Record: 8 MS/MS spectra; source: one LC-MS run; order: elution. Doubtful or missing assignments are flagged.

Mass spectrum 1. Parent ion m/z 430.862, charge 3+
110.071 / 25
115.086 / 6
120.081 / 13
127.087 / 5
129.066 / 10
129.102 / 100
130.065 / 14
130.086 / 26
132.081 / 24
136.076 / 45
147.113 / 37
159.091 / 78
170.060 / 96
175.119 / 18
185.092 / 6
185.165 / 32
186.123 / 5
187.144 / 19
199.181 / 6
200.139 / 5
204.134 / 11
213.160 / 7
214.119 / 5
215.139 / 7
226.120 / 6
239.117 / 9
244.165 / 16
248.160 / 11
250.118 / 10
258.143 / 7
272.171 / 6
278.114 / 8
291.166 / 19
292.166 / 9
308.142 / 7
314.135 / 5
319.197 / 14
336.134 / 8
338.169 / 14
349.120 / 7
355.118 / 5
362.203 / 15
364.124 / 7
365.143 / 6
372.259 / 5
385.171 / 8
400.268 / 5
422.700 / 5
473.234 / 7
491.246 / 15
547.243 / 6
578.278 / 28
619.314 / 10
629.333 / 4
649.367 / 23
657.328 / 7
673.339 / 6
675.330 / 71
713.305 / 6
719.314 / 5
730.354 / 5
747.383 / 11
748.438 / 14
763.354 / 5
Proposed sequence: unassigned

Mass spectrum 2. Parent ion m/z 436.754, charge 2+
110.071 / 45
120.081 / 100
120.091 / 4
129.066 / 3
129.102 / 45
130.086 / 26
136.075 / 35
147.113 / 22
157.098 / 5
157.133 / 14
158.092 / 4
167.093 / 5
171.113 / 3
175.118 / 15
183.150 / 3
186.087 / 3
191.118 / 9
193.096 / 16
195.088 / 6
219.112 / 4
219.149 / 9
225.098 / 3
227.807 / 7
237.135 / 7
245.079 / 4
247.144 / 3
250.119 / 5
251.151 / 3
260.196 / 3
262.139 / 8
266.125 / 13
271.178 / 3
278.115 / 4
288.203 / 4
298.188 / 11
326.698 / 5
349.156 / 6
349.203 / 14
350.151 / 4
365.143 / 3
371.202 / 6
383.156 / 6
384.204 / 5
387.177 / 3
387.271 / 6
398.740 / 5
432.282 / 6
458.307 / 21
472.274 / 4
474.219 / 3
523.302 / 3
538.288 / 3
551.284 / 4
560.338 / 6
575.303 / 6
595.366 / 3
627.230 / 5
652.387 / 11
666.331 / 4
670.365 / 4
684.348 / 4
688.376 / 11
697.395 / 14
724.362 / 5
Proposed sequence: unknown

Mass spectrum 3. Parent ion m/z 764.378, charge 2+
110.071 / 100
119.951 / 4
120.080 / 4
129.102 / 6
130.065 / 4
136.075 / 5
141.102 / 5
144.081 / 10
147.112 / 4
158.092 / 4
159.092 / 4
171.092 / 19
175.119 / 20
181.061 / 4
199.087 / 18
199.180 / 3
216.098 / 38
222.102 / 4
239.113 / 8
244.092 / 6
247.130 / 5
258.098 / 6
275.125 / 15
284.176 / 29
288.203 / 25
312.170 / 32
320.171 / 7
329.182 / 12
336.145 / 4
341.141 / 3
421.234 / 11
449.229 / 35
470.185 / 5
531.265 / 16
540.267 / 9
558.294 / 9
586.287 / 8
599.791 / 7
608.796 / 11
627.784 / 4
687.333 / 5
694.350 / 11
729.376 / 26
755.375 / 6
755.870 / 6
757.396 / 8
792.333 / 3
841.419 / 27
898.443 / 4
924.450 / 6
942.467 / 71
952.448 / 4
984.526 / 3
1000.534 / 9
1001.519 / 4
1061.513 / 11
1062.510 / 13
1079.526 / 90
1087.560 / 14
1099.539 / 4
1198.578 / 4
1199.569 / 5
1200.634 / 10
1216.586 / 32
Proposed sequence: unidentified

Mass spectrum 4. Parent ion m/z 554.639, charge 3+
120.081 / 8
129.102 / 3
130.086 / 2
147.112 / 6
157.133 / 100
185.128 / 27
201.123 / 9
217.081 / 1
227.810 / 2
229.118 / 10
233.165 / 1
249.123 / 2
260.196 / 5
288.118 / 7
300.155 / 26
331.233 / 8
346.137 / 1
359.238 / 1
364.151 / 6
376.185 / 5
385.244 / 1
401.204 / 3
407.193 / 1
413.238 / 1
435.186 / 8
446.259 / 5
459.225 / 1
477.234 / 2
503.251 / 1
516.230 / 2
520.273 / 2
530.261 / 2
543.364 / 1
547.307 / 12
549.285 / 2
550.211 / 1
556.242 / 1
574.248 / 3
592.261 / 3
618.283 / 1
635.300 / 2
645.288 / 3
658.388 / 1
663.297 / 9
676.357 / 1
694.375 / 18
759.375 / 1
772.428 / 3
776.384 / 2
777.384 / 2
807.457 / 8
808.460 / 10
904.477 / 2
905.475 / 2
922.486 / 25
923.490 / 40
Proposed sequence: no confident match

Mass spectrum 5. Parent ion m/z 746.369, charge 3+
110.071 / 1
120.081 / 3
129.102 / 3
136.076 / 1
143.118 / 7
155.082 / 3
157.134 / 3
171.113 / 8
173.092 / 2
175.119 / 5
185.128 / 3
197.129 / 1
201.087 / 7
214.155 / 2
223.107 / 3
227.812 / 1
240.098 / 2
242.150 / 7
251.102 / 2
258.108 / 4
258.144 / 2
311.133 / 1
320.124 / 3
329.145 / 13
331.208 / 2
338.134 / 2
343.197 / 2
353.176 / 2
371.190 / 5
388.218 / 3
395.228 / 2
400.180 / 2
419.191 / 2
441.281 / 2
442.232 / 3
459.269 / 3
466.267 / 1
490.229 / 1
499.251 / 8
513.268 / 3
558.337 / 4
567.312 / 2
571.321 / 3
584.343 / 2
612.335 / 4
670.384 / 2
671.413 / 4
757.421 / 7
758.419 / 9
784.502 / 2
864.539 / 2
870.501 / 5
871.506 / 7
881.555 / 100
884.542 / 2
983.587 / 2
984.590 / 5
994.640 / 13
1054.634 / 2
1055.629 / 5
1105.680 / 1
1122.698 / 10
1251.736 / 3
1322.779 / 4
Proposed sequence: no peptide assigned
Seems to contain ions of: AVAEQIPLLVQGVR (2+), giving b2 (171.113) | y1 (175.119) | b3 (242.150) | y3 (331.208) | b4 (371.190) | y4 (459.269) | b5 (499.251) | y5 (558.337) | b6 (612.335) | y7 (784.502) | y8 (881.555) | y9 (994.640) | y10 (1122.698) | y11 (1251.736) | y12 (1322.779)

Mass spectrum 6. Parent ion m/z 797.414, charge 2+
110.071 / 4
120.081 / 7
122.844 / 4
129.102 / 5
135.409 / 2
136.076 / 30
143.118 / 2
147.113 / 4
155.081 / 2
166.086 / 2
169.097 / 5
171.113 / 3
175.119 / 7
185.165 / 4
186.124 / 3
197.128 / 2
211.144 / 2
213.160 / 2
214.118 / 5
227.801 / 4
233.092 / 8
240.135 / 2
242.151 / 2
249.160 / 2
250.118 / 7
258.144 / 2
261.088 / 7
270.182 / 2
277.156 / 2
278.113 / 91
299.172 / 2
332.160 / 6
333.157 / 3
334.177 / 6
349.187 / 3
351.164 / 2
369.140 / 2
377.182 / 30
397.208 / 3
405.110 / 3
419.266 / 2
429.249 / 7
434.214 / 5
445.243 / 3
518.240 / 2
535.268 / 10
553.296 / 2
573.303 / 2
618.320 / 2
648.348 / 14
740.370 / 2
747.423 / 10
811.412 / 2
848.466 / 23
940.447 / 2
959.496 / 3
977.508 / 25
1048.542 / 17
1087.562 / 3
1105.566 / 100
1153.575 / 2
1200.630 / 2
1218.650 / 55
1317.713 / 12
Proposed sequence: not identified
Seems to contain ions of: YNVLGAETVLTQMR (2+), giving y1 (175.119) | b2 (278.113) | b3 (377.182) | y3 (434.214) | y4 (535.268) | b6 (618.320) | y5 (648.348) | y6 (747.423) | y7 (848.466) | y8 (977.508) | y9 (1048.542) | y10 (1105.566) | y11 (1218.650) | y12 (1317.713)

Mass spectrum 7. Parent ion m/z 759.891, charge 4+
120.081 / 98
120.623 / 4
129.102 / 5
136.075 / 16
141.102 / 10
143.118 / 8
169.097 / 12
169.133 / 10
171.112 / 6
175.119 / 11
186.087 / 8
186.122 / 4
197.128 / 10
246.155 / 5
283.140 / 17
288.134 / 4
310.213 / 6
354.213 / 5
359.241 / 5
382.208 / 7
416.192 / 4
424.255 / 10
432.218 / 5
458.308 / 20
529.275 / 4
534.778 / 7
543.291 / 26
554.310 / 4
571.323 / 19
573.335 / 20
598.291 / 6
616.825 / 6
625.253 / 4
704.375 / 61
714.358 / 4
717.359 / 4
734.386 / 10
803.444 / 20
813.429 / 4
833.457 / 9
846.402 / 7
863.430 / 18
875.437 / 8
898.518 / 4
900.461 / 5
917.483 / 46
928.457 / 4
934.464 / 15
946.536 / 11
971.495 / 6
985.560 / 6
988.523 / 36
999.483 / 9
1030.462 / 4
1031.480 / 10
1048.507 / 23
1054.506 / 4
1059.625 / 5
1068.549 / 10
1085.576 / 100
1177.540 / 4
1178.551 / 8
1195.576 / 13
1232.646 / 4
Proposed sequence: unidentified

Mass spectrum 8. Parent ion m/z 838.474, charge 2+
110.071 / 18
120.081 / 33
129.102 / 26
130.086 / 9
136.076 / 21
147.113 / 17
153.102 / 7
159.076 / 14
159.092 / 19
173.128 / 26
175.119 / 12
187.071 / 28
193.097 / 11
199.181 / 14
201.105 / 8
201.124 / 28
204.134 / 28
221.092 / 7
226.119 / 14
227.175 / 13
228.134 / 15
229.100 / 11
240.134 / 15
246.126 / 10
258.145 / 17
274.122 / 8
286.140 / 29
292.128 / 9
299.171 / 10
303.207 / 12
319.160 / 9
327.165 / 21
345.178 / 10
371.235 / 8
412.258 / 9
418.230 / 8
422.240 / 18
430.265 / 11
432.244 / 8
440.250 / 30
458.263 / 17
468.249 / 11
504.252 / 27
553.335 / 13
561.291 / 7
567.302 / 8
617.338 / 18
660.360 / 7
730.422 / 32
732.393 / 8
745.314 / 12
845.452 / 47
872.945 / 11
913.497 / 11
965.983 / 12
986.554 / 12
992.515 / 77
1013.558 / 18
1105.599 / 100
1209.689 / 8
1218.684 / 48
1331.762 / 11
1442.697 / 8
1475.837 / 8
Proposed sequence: LGISSLQEFKQNIAK (confidence 65%); else LGSISLQEFKQNIAK (confidence 10%)
Assignments for the leading candidate: imm(F) (120.081) | y1-18 (129.102) | y1-17 (130.086) | y1 (147.113) | b2-18 (153.102) | y2-17 (201.124) | internal GIS-18 (240.134) | internal GIS (258.145) | internal NIA (299.171) | internal GISS (345.178) | a5 (430.265) | b5-18 (440.250) | b5 (458.263) | b6-18 (553.335) | y9 (1105.599) | y10 (1218.684)

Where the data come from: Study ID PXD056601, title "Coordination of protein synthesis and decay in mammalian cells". Source organism: Mus musculus. Enzymatic digestion was performed using trypsin. Instrument and fragmentation method: Orbitrap Exploris 480, HCD.